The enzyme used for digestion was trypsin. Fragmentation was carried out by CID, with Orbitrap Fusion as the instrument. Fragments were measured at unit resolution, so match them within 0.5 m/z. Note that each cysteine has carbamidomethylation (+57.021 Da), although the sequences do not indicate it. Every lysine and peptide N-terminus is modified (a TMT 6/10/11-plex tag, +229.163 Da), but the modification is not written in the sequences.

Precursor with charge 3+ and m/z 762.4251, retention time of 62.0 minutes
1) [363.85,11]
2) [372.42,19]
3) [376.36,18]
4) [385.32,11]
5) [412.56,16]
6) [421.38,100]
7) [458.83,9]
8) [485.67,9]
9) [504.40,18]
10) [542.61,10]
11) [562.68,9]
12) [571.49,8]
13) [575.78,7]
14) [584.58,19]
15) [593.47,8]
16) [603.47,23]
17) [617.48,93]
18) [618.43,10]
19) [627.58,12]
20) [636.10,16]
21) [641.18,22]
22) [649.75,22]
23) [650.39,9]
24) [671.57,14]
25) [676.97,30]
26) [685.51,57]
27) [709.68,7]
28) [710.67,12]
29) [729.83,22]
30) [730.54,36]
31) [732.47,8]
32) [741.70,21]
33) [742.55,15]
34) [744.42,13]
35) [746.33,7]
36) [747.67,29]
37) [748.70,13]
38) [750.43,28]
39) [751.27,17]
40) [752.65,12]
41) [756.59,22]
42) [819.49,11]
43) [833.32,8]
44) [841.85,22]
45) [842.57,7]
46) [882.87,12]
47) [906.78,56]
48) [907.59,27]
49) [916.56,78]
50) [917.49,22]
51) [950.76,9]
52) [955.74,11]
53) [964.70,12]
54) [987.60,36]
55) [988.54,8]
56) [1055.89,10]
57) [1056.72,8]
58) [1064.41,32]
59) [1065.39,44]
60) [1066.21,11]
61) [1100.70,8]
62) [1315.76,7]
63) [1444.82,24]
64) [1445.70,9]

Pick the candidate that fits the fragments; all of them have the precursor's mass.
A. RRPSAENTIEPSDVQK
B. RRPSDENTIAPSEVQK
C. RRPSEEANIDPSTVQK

The peptide is RRPSDENTIAPSEVQK (B). The b and y ion matches total 11 for A, 21 for B and 10 for C.

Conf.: 0.99
Ion assignments: y1 at 376.36 | y2 at 504.40 | y3 at 603.47 | y4 at 732.47 | y5 at 819.49 | y6 at 916.56 | y6++ at 458.83 | y7 at 987.60 | y8 at 1100.70 | y10 at 1315.76 | y11 at 1444.82 | y15++ at 950.76 | b4++ at 363.85 | b5++ at 421.38 | b8++ at 593.47 | b10++ at 685.51 | b13++ at 841.85 | b15++ at 955.74 | b8-H2O++ at 584.58 | p-H2O+++ at 756.59 | y6 isotope at 917.49 | y7 isotope at 988.54 | y11 isotope at 1445.70